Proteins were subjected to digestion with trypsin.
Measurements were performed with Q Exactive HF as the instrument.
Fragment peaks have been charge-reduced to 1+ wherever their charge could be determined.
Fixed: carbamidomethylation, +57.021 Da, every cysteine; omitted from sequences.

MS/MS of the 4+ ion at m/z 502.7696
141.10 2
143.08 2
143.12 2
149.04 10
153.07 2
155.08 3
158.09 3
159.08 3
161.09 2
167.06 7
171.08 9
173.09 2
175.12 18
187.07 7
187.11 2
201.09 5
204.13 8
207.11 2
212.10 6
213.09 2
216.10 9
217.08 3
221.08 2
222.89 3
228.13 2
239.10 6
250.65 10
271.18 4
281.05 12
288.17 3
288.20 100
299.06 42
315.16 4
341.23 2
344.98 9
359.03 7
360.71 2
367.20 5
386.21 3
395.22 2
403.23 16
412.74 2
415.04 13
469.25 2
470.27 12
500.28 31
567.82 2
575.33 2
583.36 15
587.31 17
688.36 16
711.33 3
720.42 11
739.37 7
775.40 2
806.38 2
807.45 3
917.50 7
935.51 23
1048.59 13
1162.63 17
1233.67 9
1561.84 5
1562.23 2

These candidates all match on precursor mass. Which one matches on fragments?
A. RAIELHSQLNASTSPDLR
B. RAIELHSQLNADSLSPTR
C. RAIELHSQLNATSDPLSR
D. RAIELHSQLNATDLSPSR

Which one? A, RAIELHSQLNASTSPDLR. Matched fragment ions of the b and y series: 18 for A, 12 for B, 13 for C and 12 for D.

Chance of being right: 0.99
Assigned peaks:
| m/z | ion |
|---|---|
| 175.12 | y1 |
| 288.20 | y2 |
| 403.23 | y3 |
| 500.28 | y4 |
| 250.65 | y4++ |
| 587.31 | y5 |
| 688.36 | y6 |
| 775.40 | y7 |
| 341.23 | b3 |
| 470.27 | b4 |
| 583.36 | b5 |
| 720.42 | b6 |
| 360.71 | b6++ |
| 807.45 | b7 |
| 935.51 | b8 |
| 1048.59 | b9 |
| 1162.63 | b10 |
| 1233.67 | b11 |
| 158.09 | y1-NH3 |
| 271.18 | y2-NH3 |
| 395.22 | b7-H2O++ |
| 917.50 | b8-H2O |
| 159.08 | int(AS) |
| 213.09 | int(PD) |
| 216.10 | int(SQ) |
| 228.13 | int(LN) |